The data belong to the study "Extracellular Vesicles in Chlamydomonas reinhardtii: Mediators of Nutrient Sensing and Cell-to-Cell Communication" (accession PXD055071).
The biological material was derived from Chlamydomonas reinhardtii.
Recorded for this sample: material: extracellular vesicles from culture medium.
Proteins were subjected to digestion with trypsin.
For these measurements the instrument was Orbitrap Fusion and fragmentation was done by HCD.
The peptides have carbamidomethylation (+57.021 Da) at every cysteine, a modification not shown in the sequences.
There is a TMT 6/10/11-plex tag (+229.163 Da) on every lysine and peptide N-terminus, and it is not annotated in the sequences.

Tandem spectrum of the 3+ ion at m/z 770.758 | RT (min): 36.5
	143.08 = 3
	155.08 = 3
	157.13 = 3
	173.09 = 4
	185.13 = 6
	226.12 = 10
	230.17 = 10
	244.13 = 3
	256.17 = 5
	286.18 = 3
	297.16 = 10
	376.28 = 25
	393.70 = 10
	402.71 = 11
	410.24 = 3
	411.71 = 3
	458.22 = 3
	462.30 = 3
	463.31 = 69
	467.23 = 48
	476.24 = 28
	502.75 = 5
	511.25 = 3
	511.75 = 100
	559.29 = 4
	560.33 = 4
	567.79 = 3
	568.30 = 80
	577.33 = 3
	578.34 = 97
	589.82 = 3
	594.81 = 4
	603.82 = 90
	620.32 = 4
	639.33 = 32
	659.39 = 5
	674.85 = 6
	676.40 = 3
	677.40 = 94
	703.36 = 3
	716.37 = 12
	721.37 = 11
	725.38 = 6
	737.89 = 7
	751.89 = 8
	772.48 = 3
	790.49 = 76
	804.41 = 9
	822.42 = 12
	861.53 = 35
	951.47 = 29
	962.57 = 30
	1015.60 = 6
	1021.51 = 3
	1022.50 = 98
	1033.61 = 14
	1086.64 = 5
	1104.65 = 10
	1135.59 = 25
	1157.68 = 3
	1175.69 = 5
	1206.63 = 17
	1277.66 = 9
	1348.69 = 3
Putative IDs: {"FENTTEALAAATALVDSK": "99%"}
Modifications: only the fixed ones
Monoisotopic mass: 2309.2520 Da
Cleavages seen: 15 of 17
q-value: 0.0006
Residues whose order the peaks leave open: F1-N3
Peaks accounted for: y1 376.28, y2 463.31, y3 578.34, y4 677.40, y5 790.49, y6 861.53, y7 962.57, y8 1033.61, y9 1104.65, y10 1175.69, b3 620.32, b4 721.37, b5 822.42, b6 951.47, b7 1022.50, b8 1135.59, b9 1206.63, b10 1277.66, b11 1348.69, y3-H2O 560.33, y4-H2O 659.39, y5-H2O 772.48, y8-H2O 1015.60, y9-H2O 1086.64, y10-H2O 1157.68, b4-H2O 703.36, b5-H2O 804.41, internal AA 143.08, internal AT-H2O 155.08, internal AL-CO 157.13, internal AT 173.09, internal AL 185.13, internal AAT-H2O 226.12, internal AAT 244.13, internal ALA 256.17, internal TAL 286.18, cleaved tag 230.17